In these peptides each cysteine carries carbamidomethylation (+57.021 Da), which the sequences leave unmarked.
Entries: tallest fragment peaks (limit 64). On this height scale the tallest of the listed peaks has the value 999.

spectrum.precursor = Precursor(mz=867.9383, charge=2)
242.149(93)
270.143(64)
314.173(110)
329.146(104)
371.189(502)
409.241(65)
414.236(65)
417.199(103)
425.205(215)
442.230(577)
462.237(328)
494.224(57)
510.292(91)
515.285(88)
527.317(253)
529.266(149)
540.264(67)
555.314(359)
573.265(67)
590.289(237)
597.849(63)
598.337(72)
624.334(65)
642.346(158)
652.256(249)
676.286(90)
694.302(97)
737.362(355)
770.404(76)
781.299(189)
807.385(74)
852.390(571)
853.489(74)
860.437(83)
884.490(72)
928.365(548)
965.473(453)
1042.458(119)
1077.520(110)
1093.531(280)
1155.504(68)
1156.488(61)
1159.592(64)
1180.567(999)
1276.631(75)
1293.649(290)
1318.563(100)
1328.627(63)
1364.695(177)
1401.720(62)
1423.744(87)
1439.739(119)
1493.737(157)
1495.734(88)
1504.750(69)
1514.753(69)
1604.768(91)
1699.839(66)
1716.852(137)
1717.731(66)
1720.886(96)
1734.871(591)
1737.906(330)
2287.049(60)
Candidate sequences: {"LQEALSQLDFQWEK": "99%"}
Modified residues: none | Error: -0.2 ppm | Explained intensity: 64% | Neutral mass: 1733.862 Da
Identified fragments: 462.237 y3, 590.289 y4, 737.362 y5, 852.390 y6, 965.473 y7, 1093.531 y8, 1180.567 y9, 1293.649 y10, 1364.695 y11, 1493.737 y12, 242.149 b2, 371.189 b3, 442.230 b4, 555.314 b5, 642.346 b6, 770.404 b7, 573.265 y4-NH3, 1276.631 y10-NH3, 1604.768 y13-NH3, 425.205 b4-NH3, 624.334 b6-H2O, 414.236 a4, 527.317 a5, 1734.871 precursor, 314.173 internal EAL, 329.146 internal QEA

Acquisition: The sample analysed here came from Homo sapiens. Protease: trypsin. Mass spectrometer: timsTOF Pro. Peaks come from MaxQuant's processed lists, in which most multiply charged fragments are given as 1+.